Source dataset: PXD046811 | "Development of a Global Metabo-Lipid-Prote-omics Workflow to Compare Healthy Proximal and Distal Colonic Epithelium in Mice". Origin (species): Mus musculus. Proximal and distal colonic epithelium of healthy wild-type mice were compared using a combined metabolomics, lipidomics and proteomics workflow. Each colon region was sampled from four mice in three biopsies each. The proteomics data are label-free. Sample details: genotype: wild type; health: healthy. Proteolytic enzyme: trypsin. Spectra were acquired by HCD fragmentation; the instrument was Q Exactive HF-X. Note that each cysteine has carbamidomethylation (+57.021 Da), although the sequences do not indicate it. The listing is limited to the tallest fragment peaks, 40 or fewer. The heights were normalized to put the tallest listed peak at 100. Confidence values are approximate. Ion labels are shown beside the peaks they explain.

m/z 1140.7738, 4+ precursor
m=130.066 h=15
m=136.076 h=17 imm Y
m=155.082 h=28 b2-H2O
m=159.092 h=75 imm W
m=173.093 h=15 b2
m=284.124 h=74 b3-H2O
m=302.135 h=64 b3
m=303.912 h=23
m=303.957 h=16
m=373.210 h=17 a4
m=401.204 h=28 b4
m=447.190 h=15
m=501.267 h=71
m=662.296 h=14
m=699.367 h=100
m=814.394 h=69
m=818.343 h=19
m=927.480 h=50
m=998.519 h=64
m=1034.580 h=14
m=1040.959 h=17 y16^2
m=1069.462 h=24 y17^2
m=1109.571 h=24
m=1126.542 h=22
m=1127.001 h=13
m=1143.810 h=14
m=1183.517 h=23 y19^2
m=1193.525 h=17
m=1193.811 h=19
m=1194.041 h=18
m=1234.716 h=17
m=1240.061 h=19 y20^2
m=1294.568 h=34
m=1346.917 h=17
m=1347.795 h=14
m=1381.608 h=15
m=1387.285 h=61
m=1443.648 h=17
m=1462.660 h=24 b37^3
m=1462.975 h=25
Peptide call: ATEVPLSWESFNKGDCFIIDLGTEIYQWCGSSCNKYER
Reliability: 0.60